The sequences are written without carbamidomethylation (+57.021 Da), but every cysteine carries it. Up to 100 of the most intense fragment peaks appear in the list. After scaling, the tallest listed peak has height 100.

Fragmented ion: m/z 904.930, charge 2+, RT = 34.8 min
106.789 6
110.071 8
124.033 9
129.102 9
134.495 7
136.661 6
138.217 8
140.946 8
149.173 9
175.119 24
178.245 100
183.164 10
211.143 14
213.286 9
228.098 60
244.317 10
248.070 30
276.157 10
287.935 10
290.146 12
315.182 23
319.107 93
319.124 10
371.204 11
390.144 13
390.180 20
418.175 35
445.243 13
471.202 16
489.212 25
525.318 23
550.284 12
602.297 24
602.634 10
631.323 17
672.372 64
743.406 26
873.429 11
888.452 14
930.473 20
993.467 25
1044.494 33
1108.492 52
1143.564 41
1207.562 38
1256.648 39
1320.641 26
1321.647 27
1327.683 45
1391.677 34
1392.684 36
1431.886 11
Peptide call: SCAVALVDADIKM[+15.9949]EDR - 99%
PTMs: oxidation on M13
Elemental formula: C73H125N21O28S2
Intensity explained: 56%
Bonds covered: 9 of 15
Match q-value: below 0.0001
Protein match: Aminomethyltransferase (gcvT, A0A246ET92)
Position in protein: 320-335
Observed mass: 1807.845 Da
Residues the ladder does not order: S1-C2, A9-E14
Assignments:
y1	175.119
y2	290.146
y8	993.467
y9	1108.492
y10	1207.562
y11	1320.641
y12	1391.677
b2	248.070
b3	319.107
b4	418.175
b5	489.212
b6	602.297
y6-CH4SO	743.406
y9-CH4SO	1044.494
y10-CH4SO	1143.564
y11-CH4SO	1256.648
y12-CH4SO	1327.683
b5-H2O	471.202
a4	390.180
y11 isotope	1321.647
y12 isotope	1392.684

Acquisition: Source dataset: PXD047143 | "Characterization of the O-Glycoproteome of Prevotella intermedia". Origin (species): Prevotella intermedia ATCC 25611 = DSM 20706. Peptides were generated by digestion with trypsin. Acquired on Orbitrap Fusion Lumos.